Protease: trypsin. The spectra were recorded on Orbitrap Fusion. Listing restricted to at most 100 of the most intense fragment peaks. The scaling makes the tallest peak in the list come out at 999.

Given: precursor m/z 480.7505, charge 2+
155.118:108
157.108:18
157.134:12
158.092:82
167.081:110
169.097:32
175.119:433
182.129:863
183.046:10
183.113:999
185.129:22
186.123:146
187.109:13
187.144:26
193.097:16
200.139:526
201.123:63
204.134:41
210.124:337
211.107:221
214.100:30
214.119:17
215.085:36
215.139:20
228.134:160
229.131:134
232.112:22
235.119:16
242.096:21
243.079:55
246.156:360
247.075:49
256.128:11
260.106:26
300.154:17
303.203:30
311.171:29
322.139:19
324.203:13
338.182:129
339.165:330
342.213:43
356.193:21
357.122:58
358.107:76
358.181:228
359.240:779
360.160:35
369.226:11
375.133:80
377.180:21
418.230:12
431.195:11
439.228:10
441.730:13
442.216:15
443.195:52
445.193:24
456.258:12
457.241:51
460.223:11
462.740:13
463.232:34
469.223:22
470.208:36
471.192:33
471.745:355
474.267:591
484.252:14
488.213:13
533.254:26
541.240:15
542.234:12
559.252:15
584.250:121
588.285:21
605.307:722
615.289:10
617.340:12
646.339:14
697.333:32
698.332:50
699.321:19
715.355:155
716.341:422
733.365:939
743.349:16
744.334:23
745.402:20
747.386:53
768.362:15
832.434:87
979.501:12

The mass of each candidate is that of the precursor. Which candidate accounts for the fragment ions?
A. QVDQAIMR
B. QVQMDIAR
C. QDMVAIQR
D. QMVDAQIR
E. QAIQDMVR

Answer: B (QVQMDIAR). b and y ions with a match: 4 for A, 9 for B, 3 for C, 3 for D and 2 for E.

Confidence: high, 99%
Identified fragments: y1 +R (175.119), y2 +A (246.156), y3 +I (359.240), y4 +D (474.267), y5 +M (605.307), y6 +Q (733.365), y7 +V (832.434), b2 +QV (228.134), b3 +Q (356.193), y1-18 (157.108), y1-17 (158.092), y2-17 (229.131), y3-17 (342.213), y4-18 (456.258), y4-17 (457.241), y5-17 (588.285), y6-17 (716.341), y6-18^2+ (358.181), b2-18 (210.124), b2-17 (211.107), b3-18 (338.182), b3-17 (339.165), b4-18 (469.223), b4-17 (470.208), b5-18 (584.250), b6-18 (697.333), a2 (200.139), p-18^2+ (471.745), internal IA-28 (157.134), internal IA (185.129), internal QM-28 (232.112), internal MD (247.075), internal QM (260.106), internal DIA (300.154), internal MDI (360.160), internal QMD (375.133), internal MDIA (431.195), internal QMDI (488.213)
Likely interfering peptide: NVTIDDVGK, 2+, precursor 480.75. Ions: y2 (204.134), b2 (214.119), y3 (303.203), y4 (418.230), y5 (533.254), y6 (646.339), y7 (747.386)